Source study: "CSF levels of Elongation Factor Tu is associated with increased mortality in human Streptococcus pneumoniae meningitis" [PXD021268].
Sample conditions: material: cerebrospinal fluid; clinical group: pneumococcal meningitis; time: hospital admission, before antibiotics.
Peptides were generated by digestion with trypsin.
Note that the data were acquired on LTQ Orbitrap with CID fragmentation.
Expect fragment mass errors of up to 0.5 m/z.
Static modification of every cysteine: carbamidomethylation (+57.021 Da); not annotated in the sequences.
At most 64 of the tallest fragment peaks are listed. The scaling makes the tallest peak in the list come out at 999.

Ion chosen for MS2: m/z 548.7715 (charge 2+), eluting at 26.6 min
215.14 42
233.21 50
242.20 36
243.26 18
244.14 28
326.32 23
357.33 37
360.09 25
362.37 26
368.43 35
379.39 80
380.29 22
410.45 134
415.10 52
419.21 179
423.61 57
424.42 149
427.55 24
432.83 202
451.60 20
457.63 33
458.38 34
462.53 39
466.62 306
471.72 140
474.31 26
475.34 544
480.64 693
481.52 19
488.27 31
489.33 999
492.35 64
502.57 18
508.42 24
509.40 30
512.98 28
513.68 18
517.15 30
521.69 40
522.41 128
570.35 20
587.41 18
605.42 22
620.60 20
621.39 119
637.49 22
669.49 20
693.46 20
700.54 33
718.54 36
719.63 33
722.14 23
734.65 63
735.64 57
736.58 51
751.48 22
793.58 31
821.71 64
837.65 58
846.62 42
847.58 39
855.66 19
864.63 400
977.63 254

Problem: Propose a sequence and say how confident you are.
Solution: LQHLENELT, 99%

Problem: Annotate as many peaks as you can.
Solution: 489.33: b8^2+ | 475.34: b4-NH3 | 864.63: b7 | 977.63: b8 | 432.83: b7^2+ | 621.39: b5 | 379.39: b3 | 837.65: y7-H2O | 233.21: y2 | 846.62: b7-H2O | 242.20: b2 | 458.38: y4-H2O | 700.54: y6-H2O | 474.31: b4-H2O | 380.29: b3 isotope | 605.42: y5 | 587.41: y5-H2O

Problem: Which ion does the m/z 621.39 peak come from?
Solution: Ion: b5. m/z: 621.39. Corresponds to the first 5 residues (LQHLE), charge 1+.

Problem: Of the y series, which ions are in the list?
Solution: y2 and y5.